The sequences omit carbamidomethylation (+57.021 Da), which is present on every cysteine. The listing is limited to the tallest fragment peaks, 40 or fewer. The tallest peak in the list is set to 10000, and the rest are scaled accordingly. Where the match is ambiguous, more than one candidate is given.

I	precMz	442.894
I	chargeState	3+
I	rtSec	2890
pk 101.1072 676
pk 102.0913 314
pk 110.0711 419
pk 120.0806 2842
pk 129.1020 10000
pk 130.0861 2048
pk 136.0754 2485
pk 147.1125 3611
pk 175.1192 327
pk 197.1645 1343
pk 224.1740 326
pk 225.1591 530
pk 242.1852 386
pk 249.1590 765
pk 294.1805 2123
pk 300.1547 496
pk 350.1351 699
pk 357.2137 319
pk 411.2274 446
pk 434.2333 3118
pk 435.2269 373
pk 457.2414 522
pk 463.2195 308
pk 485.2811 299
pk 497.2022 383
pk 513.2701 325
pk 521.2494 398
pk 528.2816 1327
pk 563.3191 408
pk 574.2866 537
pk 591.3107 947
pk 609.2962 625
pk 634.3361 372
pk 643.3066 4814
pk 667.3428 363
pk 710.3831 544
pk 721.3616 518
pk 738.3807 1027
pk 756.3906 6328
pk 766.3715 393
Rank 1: KTDPAFPPNPDK
Probability correct: 90%
Competing matches: -
Mods: none
Explained intensity: 46%
Backbone bonds with an ion: 3 of 11
Peak assignments: 101.1072 is a1; 120.0806 is Imm-F; 129.1020 is y1-H2O; 130.0861 is y1-NH3; 147.1125 is y1; 513.2701 is b5; 643.3066 is b6-NH3; 667.3428 is y6
Apparently also in the isolation window: KLDAYFK [z=2] - 242.1852 is b2; 294.1805 is y2; 357.2137 is b3; 457.2414 is y3; 528.2816 is y4; 591.3107 is b5; 738.3807 is b6; 756.3906 is y6

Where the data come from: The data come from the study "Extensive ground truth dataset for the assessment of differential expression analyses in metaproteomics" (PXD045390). The enzyme used for digestion was trypsin. Instrument = Orbitrap Exploris 480; fragmentation = HCD.